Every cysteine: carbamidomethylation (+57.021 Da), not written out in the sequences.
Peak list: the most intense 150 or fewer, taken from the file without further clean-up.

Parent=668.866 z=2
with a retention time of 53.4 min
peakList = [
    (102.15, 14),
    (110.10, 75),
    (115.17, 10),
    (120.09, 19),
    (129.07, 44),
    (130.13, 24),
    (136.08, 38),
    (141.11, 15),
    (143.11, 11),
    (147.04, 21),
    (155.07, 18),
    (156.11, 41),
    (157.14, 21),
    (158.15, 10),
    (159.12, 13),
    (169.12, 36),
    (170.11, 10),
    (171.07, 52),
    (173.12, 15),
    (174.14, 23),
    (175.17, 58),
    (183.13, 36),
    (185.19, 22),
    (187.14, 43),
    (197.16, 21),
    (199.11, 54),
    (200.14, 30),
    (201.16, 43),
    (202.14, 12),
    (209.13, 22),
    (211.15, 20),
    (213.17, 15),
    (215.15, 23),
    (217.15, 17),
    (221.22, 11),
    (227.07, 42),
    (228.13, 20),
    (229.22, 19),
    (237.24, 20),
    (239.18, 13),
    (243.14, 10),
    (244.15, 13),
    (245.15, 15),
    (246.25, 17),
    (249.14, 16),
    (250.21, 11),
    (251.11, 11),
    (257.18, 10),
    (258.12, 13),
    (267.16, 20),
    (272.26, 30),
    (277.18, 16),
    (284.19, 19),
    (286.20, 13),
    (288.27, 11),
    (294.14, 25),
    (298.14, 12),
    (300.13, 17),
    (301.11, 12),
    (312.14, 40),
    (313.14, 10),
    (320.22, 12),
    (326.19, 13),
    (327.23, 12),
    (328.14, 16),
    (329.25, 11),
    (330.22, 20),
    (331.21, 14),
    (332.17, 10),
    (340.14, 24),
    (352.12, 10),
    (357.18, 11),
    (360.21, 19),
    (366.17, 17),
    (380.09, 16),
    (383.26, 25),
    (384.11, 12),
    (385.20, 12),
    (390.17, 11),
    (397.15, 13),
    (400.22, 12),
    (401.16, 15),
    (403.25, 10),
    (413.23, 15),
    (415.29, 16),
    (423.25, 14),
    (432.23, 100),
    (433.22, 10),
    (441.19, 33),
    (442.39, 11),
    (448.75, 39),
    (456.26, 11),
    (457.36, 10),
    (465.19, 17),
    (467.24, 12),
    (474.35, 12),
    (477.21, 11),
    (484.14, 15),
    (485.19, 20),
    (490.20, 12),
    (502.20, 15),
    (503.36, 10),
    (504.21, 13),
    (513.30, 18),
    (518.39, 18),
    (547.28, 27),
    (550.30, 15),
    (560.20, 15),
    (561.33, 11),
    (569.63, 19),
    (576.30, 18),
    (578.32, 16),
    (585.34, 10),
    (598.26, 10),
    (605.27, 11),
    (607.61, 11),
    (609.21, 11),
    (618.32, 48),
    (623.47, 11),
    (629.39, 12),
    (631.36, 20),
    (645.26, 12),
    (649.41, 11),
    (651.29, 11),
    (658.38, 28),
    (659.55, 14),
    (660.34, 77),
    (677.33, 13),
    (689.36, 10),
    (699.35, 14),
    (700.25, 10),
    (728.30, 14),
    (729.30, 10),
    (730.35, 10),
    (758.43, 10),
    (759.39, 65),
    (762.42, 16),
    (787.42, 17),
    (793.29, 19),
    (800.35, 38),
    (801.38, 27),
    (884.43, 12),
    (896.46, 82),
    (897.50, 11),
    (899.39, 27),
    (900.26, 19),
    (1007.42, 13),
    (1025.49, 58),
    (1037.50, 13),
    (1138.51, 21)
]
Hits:
  TPIEHVLDTGVR - very high, 99%
Mods: none; Bond coverage: 10 of 11; Residues whose order the peaks leave open: G10-V11
Marked peaks:
ion	m/z
imm(H)	110.10
a2	171.07
y1	175.17
b2	199.11
a3	284.19
b3-H2O	294.14
b3	312.14
y3	331.21
a4	413.23
b4-H2O	423.25
y4	432.23
y4 isotope	433.22
b4	441.19
b4 isotope	442.39
y8++	448.75
y5	547.28
a5	550.30
b5	578.32
y11++	618.32
y6	660.34
b6	677.33
y7	759.39
y8	896.46
y8 isotope	897.50
y9	1025.49
y10	1138.51

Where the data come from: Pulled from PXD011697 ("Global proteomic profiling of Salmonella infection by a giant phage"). Organism: Salmonella phage SPN3US. Sample details: material: cells; medium: M9CA medium with glucose. The proteins underwent trypsin digestion. Note that the instrument was Orbitrap Fusion Lumos. Fragment m/z values are accurate only to about 0.5.